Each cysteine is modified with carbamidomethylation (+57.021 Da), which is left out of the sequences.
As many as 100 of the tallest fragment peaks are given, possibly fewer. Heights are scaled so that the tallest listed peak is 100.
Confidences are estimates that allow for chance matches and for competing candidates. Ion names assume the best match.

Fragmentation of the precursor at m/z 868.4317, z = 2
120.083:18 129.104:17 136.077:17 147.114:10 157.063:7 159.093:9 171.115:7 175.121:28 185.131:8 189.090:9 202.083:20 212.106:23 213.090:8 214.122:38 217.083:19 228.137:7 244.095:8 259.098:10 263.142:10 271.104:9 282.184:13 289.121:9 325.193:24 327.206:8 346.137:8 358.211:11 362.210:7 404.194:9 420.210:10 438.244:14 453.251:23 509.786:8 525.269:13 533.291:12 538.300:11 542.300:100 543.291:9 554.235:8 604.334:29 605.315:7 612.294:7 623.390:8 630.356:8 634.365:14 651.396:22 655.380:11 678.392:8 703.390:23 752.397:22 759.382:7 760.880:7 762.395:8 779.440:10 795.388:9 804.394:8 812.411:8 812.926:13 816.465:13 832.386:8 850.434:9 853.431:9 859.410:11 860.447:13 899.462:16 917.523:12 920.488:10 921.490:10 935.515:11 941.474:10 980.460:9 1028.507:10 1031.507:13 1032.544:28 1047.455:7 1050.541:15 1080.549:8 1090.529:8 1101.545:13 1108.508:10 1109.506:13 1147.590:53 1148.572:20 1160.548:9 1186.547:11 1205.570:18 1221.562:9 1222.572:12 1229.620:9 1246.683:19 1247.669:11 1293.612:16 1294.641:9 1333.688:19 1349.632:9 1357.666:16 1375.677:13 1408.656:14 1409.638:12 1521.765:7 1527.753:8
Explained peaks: 175.121 (y1); 420.210 (y3); 533.291 (y4); 604.334 (y5); 703.390 (y6); 816.465 (y7); 917.523 (y8); 1032.544 (y9); 1147.590 (y10); 1333.688 (y12); 202.083 (b2); 289.121 (b3); 1229.620 (y11-NH3); 759.382 (y14-NH3^2+); 271.104 (b3-H2O); 1186.547 (b12-NH3); 859.410 (parent-H2O^2+)
Proposed sequence: SNSNSVDDTIVALNMR
Confidence in the match: 99%
Modified residues: none | Chemical formula: C69H118N22O28S | Precursor error: +16.2 ppm | Intensity explained: 22% | Bond coverage: 12 of 15 | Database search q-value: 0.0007 | Measured neutral mass: 1734.849 Da | Cleavage: one end was not made by the enzyme | Order taken from the database: S1-N2, S5-V6, N14-M15

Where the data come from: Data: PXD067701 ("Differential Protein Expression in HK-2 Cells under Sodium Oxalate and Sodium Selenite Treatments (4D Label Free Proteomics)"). Sample from Homo sapiens. Conditions of this sample: strain: HK-2; material: cells; treatment: sodium oxalate. Protein cleavage by trypsin. The mass spectrometer used was Q Exactive, with HCD as the fragmentation method.